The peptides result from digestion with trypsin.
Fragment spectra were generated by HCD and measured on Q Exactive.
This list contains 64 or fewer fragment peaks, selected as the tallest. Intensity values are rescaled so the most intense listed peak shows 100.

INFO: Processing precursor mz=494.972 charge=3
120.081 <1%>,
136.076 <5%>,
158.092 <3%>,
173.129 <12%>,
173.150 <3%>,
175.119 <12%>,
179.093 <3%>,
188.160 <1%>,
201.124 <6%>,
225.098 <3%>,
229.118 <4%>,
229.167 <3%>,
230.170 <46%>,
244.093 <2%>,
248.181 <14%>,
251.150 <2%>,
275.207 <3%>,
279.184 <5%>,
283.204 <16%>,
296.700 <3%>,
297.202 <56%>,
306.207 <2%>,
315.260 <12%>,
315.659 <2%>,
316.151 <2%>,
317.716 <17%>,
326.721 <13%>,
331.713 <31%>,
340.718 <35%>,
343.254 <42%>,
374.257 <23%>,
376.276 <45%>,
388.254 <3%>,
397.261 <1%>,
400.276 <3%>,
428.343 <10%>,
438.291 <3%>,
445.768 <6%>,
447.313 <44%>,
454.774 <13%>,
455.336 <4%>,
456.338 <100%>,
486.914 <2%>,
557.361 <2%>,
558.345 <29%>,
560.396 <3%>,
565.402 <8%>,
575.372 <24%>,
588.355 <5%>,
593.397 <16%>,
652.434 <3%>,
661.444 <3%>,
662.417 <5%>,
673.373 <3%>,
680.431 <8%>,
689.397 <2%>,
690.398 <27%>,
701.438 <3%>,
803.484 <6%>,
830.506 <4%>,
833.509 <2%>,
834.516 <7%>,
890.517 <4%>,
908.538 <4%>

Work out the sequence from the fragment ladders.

Neutral precursor mass: 1481.894 Da, from m/z 494.972 at charge 3+.

From a start of water plus a proton (19.018), the y ions read from the C-terminal end:
y1 376.276: +357.258 = K(+229.16)
y2 447.313: +71.037 = A
y3 575.372: +128.059 = Q
y4 690.398: +115.026 = D
y5 803.484: +113.086 = L/I
y6 890.517: +87.033 = S
What is left from the last y ion to MH+: 592.38 = unidentified residues

The b ladder begins at 1.007 (a proton) and is read from the N-terminus:
b1 343.254: +342.247 = L/I with the terminal +229.16
b2 456.338: +113.084 = L/I
b3 593.397: +137.059 = H
b4 680.431: +87.034 = S
b6 908.538: +228.107 = a gap that could be D + L/I, or E + V, or M + P
Spacing between the final b ion and MH+ minus water: 556.35 = unidentified residues

Calculated mass 1481.897 Da; matched peptide (tmt)-LLHSLDQAK(tmt). The masses do not tell L from I, so that choice is not read from the ladders.

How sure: 99%
Annotated peaks: [(456.338, "b2"), (297.202, "b3^2+"), (230.170, "whole tag"), (376.276, "y1"), (447.313, "y2"), (343.254, "b1"), (340.718, "b4^2+"), (331.713, "b4-H2O^2+"), (558.345, "y3-NH3"), (690.398, "y4"), (575.372, "y3"), (593.397, "b3"), (454.774, "b6^2+"), (173.129, "internal SL-CO"), (315.260, "a1"), (428.343, "a2"), (680.431, "b4"), (565.402, "a3"), (201.124, "internal SL"), (803.484, "y5"), (662.417, "b4-H2O"), (890.517, "y6"), (229.118, "internal LD"), (908.538, "b6"), (388.254, "b5-H2O^2+"), (652.434, "a4"), (673.373, "y4-NH3"), (225.098, "internal HS"), (316.151, "internal SLD"), (244.093, "internal DQ"), (557.361, "y3-H2O"), (251.150, "internal LH"), (397.261, "b5^2+")]